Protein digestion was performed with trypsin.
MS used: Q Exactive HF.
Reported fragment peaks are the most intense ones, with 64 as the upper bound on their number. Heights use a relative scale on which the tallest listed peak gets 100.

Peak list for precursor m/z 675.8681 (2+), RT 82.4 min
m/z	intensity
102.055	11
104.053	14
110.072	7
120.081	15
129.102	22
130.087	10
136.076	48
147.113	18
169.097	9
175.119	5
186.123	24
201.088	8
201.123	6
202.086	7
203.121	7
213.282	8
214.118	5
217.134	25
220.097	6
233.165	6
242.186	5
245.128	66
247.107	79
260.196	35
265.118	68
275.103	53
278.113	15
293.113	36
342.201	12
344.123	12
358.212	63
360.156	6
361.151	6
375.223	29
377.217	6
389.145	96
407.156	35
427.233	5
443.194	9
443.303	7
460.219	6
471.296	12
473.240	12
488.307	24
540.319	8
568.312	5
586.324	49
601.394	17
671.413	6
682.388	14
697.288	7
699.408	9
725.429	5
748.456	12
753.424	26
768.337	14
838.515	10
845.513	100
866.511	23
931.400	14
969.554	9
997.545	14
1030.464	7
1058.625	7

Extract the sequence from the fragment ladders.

Precursor record: m/z 675.8681 | charge 2+ | neutral mass 1349.722 Da.

y series from the C-terminal end, starting value H2O + H+ (19.018):
y1 147.113: +128.095 = K
y2 260.196: +113.083 = L/I
y3 375.223: +115.027 = D
y4 488.307: +113.084 = L/I
y5 601.394: +113.087 = L/I
y6 748.456: +147.062 = F
y7 845.513: +97.057 = P
y9 1058.625: +213.112 = a gap (could be G + R, or N + V, in either order)
Taking the last y ion from MH+ leaves 292.10 = a gap (could be E + Y, in either order)

With a proton (1.007) as the starting point, the b ladder from the N-terminus reads:
b2 293.113: +292.106 = a gap (could be E + Y, in either order)
b3 407.156: +114.043 = N

Between the cleavages of b 407.156 and y 845.513, by the precursor mass: 99.07 = V

So far the sequence reads [gap 292.106]NVPFLLDLK, with masses in place of the unread parts. L = Leu or Ile.

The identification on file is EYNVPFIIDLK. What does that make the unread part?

292.106: EY, 292.106 by calculation
Its calculated mass is 1349.723 Da, and the precursor gives 1349.722.

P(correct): 99%
Fragment assignments:
* 845.513 = y7
* 389.145 = b3-H2O
* 265.118 = a2
* 245.128 = internal PF
* 358.212 = internal PFI
* 275.103 = b2-H2O
* 586.324 = internal PFIID
* 136.076 = Y immonium
* 293.113 = b2
* 260.196 = y2
* 407.156 = b3
* 375.223 = y3
* 217.134 = internal PF-CO
* 186.123 = internal NV-CO
* 488.307 = y4
* 129.102 = y1-H2O
* 147.113 = y1
* 601.394 = y5
* 120.081 = F immonium
* 278.113 = internal YN
* 342.201 = internal IID
* 471.296 = internal PFII
* 748.456 = y6
* 102.055 = a1
* 130.087 = y1-NH3
* 699.408 = internal PFIIDL
* 1058.625 = y9
* 214.118 = internal NV
* 242.186 = y2-H2O